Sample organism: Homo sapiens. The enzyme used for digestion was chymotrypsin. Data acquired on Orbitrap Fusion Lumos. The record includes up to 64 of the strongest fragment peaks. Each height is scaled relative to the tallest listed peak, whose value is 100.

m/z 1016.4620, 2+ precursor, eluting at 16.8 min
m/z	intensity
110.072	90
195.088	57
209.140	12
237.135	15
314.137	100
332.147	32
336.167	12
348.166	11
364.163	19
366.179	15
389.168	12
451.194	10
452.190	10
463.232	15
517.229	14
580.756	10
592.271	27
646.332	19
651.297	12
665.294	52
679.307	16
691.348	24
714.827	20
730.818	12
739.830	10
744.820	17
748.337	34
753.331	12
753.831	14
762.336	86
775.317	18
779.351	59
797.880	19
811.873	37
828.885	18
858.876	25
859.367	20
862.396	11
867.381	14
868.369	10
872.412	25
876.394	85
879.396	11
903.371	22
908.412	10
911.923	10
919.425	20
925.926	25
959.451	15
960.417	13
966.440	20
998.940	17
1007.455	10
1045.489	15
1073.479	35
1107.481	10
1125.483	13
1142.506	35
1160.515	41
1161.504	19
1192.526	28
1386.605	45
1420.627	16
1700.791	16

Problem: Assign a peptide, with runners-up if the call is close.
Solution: GHHGQEEQGLSPEHVEVY
Conf.: 0.99
Other contenders: none

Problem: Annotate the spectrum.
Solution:
110.072	imm H
195.088	b2
209.140	internal HV-28
237.135	internal HV
314.137	b3-18
332.147	b3
348.166	internal EHV-18
364.163	internal PEH
366.179	internal EHV
389.168	b4
451.194	internal SPEH
452.190	internal HGQE
463.232	internal PEHV
517.229	b5
580.756	b11(2+)
592.271	internal PEHVE
646.332	y5
691.348	internal PEHVEV
753.331	b14-18(2+)
753.831	b14-17(2+)
762.336	b14(2+)
775.317	b7
811.873	b15(2+)
867.381	b16-18(2+)
872.412	y7
876.394	b16(2+)
903.371	b8
919.425	y16(2+)
925.926	b17(2+)
959.451	y8
1007.455	precursor-18(2+)
1045.489	a10
1073.479	b10
1142.506	b11-18
1160.515	b11
1386.605	b13
1700.791	y15

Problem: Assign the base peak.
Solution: The peak at m/z 314.137 comes from b3-18, that is, the first 3 residues (GHH), charge 1+ after loss of water.

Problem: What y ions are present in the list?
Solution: y5, y7, y8, y15 and y16.

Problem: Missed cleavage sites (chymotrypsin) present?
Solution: No cut occurred after L10, so the count is 1.